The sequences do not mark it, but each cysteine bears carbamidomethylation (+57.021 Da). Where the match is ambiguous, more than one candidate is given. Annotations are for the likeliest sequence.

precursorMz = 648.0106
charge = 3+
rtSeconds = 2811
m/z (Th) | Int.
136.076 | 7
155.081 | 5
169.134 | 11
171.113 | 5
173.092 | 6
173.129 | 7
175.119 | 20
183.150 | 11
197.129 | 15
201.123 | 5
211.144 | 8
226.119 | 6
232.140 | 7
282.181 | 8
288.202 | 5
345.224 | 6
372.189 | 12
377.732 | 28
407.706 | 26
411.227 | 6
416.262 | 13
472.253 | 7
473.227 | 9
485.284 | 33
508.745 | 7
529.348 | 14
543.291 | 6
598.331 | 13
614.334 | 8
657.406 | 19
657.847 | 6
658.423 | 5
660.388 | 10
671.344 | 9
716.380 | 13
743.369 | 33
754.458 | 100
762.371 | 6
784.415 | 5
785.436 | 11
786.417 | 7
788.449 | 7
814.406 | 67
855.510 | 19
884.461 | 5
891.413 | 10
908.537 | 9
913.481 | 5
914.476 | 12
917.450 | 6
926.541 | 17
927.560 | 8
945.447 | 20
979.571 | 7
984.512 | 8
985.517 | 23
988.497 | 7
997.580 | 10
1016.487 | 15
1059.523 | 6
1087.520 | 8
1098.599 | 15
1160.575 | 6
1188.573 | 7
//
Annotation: {"y7": 754.458, "b8": 814.406, "b7": 743.369, "y7++": 377.732, "b8++": 407.706, "y1": 175.119, "b9": 945.447, "y6": 657.406, "y8": 855.510, "y9": 926.541, "b10": 1016.487, "y4": 529.348, "y3": 416.262, "b7++": 372.189, "y10": 997.580, "b9++": 473.227, "y9-H2O": 908.537, "b11": 1087.520, "y10-H2O": 979.571, "internal LS-CO": 173.129, "b10++": 508.745, "b12": 1188.573, "b4": 472.253, "b5": 543.291, "a9": 917.450, "internal AT": 173.092, "a12": 1160.575, "a11": 1059.523, "internal PGA": 226.119, "internal PG": 155.081, "internal LS": 201.123, "b18++": 884.461, "y2": 288.202}
First choice: RLSDAAEAMAATPGALQLR
Confidence in the match: 99%
Modifications: none
Calculated mass: 1941.0102 Da
Share of listed intensity explained: 64%
Bonds covered: 13 of 18
Protein: Membrane protease subunit, stomatin/prohibitin homolog (FRAAL4044, Q0RII2)
Taxon: Frankia alni
Neutral mass: 1941.010 Da
Order not shown by the fragments: R1-D4, A6-E7, G14-A15

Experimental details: Sample source (organism): Frankia alni ACN14a. Conditions of this sample: strain: ACN14a. Enzyme: trypsin. Spectra were acquired on Q Exactive.